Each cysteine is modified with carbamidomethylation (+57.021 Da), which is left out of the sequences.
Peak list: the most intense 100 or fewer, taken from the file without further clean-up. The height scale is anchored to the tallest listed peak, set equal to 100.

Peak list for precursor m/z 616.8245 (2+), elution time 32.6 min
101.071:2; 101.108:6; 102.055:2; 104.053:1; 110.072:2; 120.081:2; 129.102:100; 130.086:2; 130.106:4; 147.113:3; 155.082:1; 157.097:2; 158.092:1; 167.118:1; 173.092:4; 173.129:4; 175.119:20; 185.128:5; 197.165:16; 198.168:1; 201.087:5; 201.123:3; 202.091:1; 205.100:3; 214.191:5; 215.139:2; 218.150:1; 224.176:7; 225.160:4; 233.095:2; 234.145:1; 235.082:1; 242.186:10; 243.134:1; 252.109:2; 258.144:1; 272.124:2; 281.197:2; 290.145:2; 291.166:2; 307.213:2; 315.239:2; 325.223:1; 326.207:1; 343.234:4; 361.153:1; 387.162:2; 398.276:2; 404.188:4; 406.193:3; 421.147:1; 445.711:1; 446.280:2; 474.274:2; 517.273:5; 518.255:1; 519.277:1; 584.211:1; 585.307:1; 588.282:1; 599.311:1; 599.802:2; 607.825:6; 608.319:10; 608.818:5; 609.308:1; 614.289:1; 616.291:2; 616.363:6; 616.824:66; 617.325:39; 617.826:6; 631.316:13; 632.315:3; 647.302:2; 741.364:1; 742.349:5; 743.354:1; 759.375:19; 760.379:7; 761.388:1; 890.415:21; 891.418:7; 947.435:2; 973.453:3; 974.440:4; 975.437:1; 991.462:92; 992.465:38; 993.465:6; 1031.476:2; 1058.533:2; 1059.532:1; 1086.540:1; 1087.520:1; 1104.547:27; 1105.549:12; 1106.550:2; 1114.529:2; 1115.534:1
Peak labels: 101.071 is immonium Q, 101.108 is a1, 104.053 is immonium M, 158.092 is y1-17, 175.119 is y1, 205.100 is internal-TM-28, 214.191 is a2, 215.139 is internal-LT, 224.176 is b2-18, 225.160 is b2-17, 233.095 is internal-TM, 242.186 is b2, 290.145 is y2, 315.239 is a3, 325.223 is b3-18, 326.207 is b3-17, 343.234 is b3, 361.153 is internal-TMQ, 387.162 is y3-17, 404.188 is y3, 445.711 is y7^2+, 446.280 is a4, 474.274 is b4, 517.273 is y4, 585.307 is b5-17, 607.825 is p-18^2+, 614.289 is y5-17, 616.824 is p^2+, 617.325 is p^2+ isotope, 617.826 is p^2+ 2nd isotope, 631.316 is y5, 632.315 is y5 isotope, 741.364 is y6-18, 742.349 is y6-17, 743.354 is y6-17 isotope, 759.375 is y6, 760.379 is y6 isotope, 761.388 is y6 2nd isotope, 890.415 is y7, 891.418 is y7 isotope, 973.453 is y8-18, 974.440 is y8-17, 975.437 is y8-17 isotope, 991.462 is y8, 992.465 is y8 isotope, 993.465 is y8 2nd isotope, 1058.533 is b9, 1059.532 is b9 isotope, 1086.540 is y9-18, 1087.520 is y9-17, 1104.547 is y9, 1105.549 is y9 isotope, 1106.550 is y9 2nd isotope
Suggested sequence: KLTMQNLNDR
Conf.: about even
Runners-up: KITMQNLNDR (about even)
The sequence fits with Ile and with Leu.
Observed mass: 1231.634 Da

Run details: Organism: Homo sapiens. Saliva proteomes were collected with cotton swabs from healthy donors at waking and after breakfast and tooth brushing. Single-run and basic reversed-phase fractionated measurements quantify human and bacterial proteins. The design supports comparing the waking state with the post-prandial state. Sample conditions: material: saliva; clinical group: healthy; fraction: 7. The spectra were recorded with HCD fragmentation.